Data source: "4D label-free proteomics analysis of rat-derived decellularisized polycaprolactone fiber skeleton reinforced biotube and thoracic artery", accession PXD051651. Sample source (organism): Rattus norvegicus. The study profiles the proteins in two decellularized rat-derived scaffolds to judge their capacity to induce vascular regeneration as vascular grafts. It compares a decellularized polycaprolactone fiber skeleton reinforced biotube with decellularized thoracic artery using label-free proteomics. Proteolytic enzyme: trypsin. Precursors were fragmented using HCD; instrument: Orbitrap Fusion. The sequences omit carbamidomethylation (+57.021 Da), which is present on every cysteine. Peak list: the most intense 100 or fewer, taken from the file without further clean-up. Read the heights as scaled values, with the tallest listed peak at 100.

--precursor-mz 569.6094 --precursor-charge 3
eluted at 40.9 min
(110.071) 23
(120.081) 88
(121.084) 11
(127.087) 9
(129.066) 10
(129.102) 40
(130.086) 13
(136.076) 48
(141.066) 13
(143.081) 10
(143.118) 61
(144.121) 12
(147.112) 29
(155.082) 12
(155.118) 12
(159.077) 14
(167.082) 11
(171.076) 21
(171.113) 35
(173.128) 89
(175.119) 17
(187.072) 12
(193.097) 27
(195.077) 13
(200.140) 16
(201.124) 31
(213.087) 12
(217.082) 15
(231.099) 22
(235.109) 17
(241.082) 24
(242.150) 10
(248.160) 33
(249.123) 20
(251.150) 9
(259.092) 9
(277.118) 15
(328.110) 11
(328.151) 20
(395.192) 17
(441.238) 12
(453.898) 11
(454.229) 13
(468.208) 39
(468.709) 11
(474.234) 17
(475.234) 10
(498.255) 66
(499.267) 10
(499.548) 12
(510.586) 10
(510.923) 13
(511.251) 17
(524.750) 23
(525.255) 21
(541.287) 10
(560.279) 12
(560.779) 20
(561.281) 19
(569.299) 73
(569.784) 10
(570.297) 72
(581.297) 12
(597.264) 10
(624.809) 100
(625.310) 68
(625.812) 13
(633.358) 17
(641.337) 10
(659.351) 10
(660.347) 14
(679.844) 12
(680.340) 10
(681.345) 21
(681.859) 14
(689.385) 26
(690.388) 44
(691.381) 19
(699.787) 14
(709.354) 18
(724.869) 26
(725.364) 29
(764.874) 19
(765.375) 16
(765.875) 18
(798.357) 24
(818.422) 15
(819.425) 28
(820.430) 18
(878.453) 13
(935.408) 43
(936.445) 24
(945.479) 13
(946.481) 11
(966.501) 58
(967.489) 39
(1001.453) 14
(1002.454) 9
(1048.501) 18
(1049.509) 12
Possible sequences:
#1 EESISILHEEYETK, probability 99%
Modifications: none | Precursor mass error: +1.0 ppm | Share of listed intensity explained: 31% | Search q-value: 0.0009 | Protein match: Golgin subfamily A member 4 (Golga4, Q5U4E6) | Protein's organism: Rattus norvegicus | Order taken from the database: E9-E12
Interpreted peaks:
m/z 147.112: y1
m/z 248.160: y2
m/z 798.357: y6
m/z 935.408: y7
m/z 468.208: y7++
m/z 1048.501: y8
m/z 524.750: y8++
m/z 581.297: y9++
m/z 624.809: y10++
m/z 681.345: y11++
m/z 724.869: y12++
m/z 259.092: b2
m/z 129.102: y1-H2O
m/z 130.086: y1-NH3
m/z 241.082: b2-H2O
m/z 328.110: b3-H2O
m/z 231.099: a2
m/z 110.071: immonium H
m/z 136.076: immonium Y
m/z 468.709: y7++ 13C
m/z 525.255: y8++ 13C
m/z 625.310: y10++ 13C
m/z 625.812: y10++ 13C2
m/z 725.364: y12++ 13C
m/z 1049.509: y8 13C